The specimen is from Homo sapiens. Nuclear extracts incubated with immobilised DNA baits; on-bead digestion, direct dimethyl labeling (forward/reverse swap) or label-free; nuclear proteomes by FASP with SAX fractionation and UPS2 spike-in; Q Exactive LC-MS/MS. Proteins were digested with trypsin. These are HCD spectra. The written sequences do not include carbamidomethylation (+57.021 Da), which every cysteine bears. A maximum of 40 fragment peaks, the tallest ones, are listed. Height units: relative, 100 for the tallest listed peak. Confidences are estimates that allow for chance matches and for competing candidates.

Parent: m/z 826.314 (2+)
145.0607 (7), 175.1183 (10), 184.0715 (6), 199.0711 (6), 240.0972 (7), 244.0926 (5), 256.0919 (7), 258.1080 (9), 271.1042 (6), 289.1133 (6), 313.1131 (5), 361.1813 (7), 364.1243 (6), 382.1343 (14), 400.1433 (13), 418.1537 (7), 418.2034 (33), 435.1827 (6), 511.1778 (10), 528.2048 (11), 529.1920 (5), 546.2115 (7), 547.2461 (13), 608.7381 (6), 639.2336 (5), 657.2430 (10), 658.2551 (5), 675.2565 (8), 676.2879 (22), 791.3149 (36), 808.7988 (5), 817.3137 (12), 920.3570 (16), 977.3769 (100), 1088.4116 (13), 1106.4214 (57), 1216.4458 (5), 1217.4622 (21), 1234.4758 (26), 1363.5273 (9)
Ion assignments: 175.1183: y1 +R, 361.1813: y3 +GE, 418.2034: y4 +G, 547.2461: y5 +E, 676.2879: y6 +E, 791.3149: y7 +D, 920.3570: y8 +E, 977.3769: y9 +G, 1106.4214: y10 +E, 1234.4758: y11 +Q, 1363.5273: y12 +E, 145.0607: b2 +GS, 289.1133: b4 +GS, 418.1537: b5 +E, 546.2115: b6 +Q, 675.2565: b7 +E, 1088.4116: y10-18, 1217.4622: y11-17, 608.7381: y11-18^2, 184.0715: b3-18, 271.1042: b4-18, 400.1433: b5-18, 528.2048: b6-18, 529.1920: b6-17, 657.2430: b7-18, 817.3137: precursor-18^2, 240.0972: int. EQ-18, 244.0926: int. EGG, 258.1080: int. EQ
Ranking:
- GSGSEQEGEDEEGGER, probability 90%
Intensity explained: 87% | Taxon: Homo sapiens | Neutral mass: 1650.613 Da